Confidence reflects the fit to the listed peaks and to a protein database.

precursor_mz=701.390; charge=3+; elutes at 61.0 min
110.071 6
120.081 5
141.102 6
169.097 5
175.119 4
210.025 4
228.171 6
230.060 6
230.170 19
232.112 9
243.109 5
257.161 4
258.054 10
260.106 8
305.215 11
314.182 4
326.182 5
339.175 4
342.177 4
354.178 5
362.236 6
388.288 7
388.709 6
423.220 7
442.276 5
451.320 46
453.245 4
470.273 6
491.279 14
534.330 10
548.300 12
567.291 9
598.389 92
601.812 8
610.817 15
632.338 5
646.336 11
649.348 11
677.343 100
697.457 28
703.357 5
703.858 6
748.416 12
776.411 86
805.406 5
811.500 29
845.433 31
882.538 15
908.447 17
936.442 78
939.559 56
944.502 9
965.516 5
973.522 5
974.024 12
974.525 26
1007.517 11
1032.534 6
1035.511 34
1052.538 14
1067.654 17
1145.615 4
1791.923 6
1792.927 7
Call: GEGEVC[+57.0215]VK[+304.2071]GANVFK[+304.2071] (90%)
Mods: carbamidomethylation on C6, a TMTpro tag on K8 and a TMTpro tag on K14; Organism: Mus musculus; Measured neutral mass: 2101.148 Da; Order not fixed by the main ion series: G1-K8
Fragment ions: 598.389 (y2), 939.559 (y6), 451.320 (y1), 811.500 (y4), 697.457 (y3), 610.817 (b9++), 882.538 (y5), 305.215 (intact tag), 646.336 (b10++), 601.812 (b9-H2O++), 703.858 (b11++ isotope), 243.109 (int. GAN), 703.357 (b11++), 120.081 (Imm-F), 342.177 (int. GANV)

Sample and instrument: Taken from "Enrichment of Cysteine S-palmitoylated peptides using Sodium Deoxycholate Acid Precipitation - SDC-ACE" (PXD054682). Organisms in this study: Acyrthosiphon pisum and Mus musculus. Experimental condition: material: tissue membrane protein fraction (pooled TMT mix of six tissues); tmt channels: kidney, heart, brain, liver, brown adipose tissue, white adipose tissue (2 replicates each), tissue mixture; extract: SDC-ACE enriched de-palmitoylated peptides; method: TMTpro labelling, high pH RP fractionation, Orbitrap Exploris 480, HCD; fraction: high pH fraction 05. The digesting enzyme was trypsin. Fragmentation type: HCD.